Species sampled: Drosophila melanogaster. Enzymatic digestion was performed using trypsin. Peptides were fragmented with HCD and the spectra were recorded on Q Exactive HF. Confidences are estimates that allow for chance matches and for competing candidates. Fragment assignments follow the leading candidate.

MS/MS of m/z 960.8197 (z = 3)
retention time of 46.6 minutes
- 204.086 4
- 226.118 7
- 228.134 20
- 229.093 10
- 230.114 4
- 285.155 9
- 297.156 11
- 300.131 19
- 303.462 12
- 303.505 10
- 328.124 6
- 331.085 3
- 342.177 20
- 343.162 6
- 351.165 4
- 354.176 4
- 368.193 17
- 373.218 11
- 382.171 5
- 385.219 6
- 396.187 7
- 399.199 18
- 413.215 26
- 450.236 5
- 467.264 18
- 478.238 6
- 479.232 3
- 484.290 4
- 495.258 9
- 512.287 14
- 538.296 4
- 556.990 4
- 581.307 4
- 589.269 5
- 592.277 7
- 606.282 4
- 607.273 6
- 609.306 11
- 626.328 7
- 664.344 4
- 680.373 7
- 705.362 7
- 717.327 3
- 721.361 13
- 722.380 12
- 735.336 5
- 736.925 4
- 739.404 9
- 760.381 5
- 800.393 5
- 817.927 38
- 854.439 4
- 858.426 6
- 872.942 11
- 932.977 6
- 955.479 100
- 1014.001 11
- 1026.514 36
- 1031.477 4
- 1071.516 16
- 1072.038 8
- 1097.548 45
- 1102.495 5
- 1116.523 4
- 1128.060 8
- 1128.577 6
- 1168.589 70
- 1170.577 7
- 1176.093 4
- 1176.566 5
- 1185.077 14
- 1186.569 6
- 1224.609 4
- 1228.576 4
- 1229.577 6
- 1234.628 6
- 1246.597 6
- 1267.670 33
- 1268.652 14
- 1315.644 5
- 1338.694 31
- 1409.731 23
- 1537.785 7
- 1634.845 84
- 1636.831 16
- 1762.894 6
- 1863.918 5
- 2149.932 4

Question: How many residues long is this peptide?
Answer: Length: 27 residues.

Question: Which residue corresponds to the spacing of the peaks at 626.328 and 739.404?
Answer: Subtraction gives 113.076, which matches the residue mass of leucine or isoleucine (L/I) (113.084).

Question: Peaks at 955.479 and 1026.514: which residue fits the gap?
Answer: The interval measures 71.035 and matches alanine (A), residue mass 71.037.

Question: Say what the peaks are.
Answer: 373.218 -> y3 +PTR, 664.344 -> y5 +YQ, 721.361 -> y6 +G, 858.426 -> y7 +H, 955.479 -> y8 +P, 478.238 -> y8 2+, 1026.514 -> y9 +A, 1097.548 -> y10 +A, 1168.589 -> y11 +A, 1267.670 -> y12 +V, 1338.694 -> y13 +A, 1409.731 -> y14 +A, 705.362 -> y14 2+, 1537.785 -> y15 +Q, 1634.845 -> y16 +P, 817.927 -> y16 2+, 1762.894 -> y17 +Q, 1863.918 -> y18 +T, 1014.001 -> y19 2+ +Y, 1071.516 -> y20 2+ +D, 1128.060 -> y21 2+ +L, 1185.077 -> y22 2+ +N, 1234.628 -> y23 2+ +V, 228.134 -> b2 +IN, 342.177 -> b3 +N, 413.215 -> b4 +A, 512.287 -> b5 +V, 626.328 -> b6 +N, 739.404 -> b7 +L, 854.439 -> b8 +D, 1246.597 -> b11 +YTQ, 760.381 -> y15-H2O 2+, 872.942 -> y17-H2O 2+, 1176.093 -> y22-H2O 2+, 1176.566 -> y22-NH3 2+, 396.187 -> b4-NH3, 495.258 -> b5-NH3, 609.306 -> b6-NH3, 722.380 -> b7-NH3, 1228.576 -> b11-H2O, 1229.577 -> b11-NH3, 1072.038 -> b21-NH3 2+, 385.219 -> a4, 484.290 -> a5, 226.118 -> internal QP, 229.093 -> internal NN, 230.114 -> internal TQ, 285.155 -> internal NAV, 297.156 -> internal PQA, 300.131 -> internal NNA, 343.162 -> internal NLD, 354.176 -> internal QPQ, 368.193 -> internal PQAA, 399.199 -> internal NNAV, 467.264 -> internal PQAAV, 538.296 -> internal PQAAVA

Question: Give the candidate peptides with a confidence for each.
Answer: INNAVNLDYTQPQAAVAAAPHGYQPTR
ID confidence: 0.99
Alternatives: -

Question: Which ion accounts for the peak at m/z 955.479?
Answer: That peak, m/z 955.479, is y8: the last 8 residues (PHGYQPTR), charge 1+.